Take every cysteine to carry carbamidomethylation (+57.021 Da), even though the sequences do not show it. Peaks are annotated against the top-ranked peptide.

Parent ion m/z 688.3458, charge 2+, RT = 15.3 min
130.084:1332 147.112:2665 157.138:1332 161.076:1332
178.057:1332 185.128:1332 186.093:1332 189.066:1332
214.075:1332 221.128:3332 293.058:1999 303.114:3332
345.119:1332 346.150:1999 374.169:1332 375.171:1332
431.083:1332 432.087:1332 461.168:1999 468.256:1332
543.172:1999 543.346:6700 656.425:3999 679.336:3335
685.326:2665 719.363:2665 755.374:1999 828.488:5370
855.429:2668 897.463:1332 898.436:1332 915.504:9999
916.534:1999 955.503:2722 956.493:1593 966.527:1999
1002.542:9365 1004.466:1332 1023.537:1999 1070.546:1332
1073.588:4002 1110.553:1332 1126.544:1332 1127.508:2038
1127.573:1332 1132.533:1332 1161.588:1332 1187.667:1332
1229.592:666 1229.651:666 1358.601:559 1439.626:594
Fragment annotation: y1-NH3 (130.084), y1 (147.112), a2 (161.076), b2 (189.066), b3 (303.114), y5 (543.346), y6 (656.425), prec-H2O²⁺ (679.336), y8 (828.488), y9 (915.504), y10 (1002.542), y11 (1073.588), b13 (1229.592)
Call: GMNASSGDIPVTVK, confident
Modifications: none; Molecular formula: C57H98N16O21S; Monoisotopic mass: 1374.6813 Da; Share of listed intensity explained: 46%; Neutral mass: 1374.677 Da

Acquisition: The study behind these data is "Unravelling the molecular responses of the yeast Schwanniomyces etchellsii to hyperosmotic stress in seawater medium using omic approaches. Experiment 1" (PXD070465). Cells lysed, protein cleaned on 1D SDS-PAGE gel, trypsin digestion; nanoLC C18, 45 min gradient, TripleTOF 6600plus in SWATH mode, spectral library from gel slices. Conditions of this sample: organism: Schwanniomyces etchellsii; strain: CECT 11406; material: yeast cells. The proteins had been digested by trypsin. The experiment used TripleTOF 6600+ as its mass spectrometer.